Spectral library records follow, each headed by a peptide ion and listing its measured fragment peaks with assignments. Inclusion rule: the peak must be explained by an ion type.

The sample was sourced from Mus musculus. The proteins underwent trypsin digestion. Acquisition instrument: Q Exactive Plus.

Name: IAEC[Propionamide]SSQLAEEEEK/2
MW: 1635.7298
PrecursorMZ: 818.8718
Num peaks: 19
129.102 21 y1-H2O
130.086 19 y1-NH3
147.112 31 y1
157.133 67 a2
185.128 100 b2
201.087 23 int. AE
258.144 23 y2-H2O
276.154 13 y2
304.095 19 int. EC[Propionamide]
314.172 17 b3
534.241 76 y4
663.283 60 y5
734.316 93 y6
847.406 61 y7
1062.494 64 y9
1149.527 90 y10
1323.565 31 y11
1452.608 21 y12
1523.669 23 y13
Est. probability: 0.90

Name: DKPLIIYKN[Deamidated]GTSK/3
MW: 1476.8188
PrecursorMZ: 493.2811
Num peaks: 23
129.102 100 y1-H2O
130.086 7 y1-NH3
136.075 10 immonium Y
147.113 12 y1
226.118 22 b2-H2O
227.102 4 b2-NH3
234.144 5 y2
244.129 4 b2
324.228 18 int. PLI
392.213 10 y4
437.309 5 int. PLII
489.228 5 y5-H2O
507.240 24 y5
512.786 5 y9++
567.348 2 b5
569.331 6 y10++
617.329 2 y6-H2O
617.853 21 y11++
635.340 8 y6
780.382 4 y7-H2O
798.396 18 y7
911.477 15 y8
1024.560 10 y9
Est. probability: 0.99

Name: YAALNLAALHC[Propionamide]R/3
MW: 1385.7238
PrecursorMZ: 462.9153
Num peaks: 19
110.071 8 immonium H
136.075 100 immonium Y
175.086 5 y2++
175.119 16 y1
207.113 37 a2
235.107 16 b2
256.165 5 int. AAL
299.172 17 int. ALN
349.166 7 y2
370.208 3 int. AALN
371.197 6 y6++
484.755 5 y8++
486.222 18 y3
541.297 3 y9++
599.306 14 y4
670.345 28 y5
741.381 30 y6
854.459 11 y7
968.515 15 y8
Est. probability: 0.90

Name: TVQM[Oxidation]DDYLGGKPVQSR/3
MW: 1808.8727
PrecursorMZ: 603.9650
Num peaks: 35
136.075 12 immonium Y
173.128 100 a2
175.119 9 y1
183.112 3 b2-H2O
186.123 7 int. GK
201.123 18 b2
243.144 4 int. GGK
262.150 4 y2
276.100 3 int. QM[Oxidation]
293.668 6 y5++
378.096 4 int. M[Oxidation]DD
390.209 6 y3
394.123 3 int. DDY
414.737 10 y8++
471.278 11 y9++
489.276 4 y4
541.160 3 int. M[Oxidation]DDY
552.810 13 y10++
569.302 4 y5-NH3
586.328 86 y5
610.325 6 y11++
667.838 15 y12++
709.356 8 y13-CH4SO++
714.426 4 y6
741.355 9 y13++
771.445 13 y7
773.379 6 y14-CH4SO++
796.378 9 y14-H2O++
796.872 16 y14-NH3++
805.383 4 y14++
811.440 3 y8-NH3
828.466 55 y8
941.550 19 y9
1104.610 8 y10
1219.639 4 y11
Est. probability: 0.99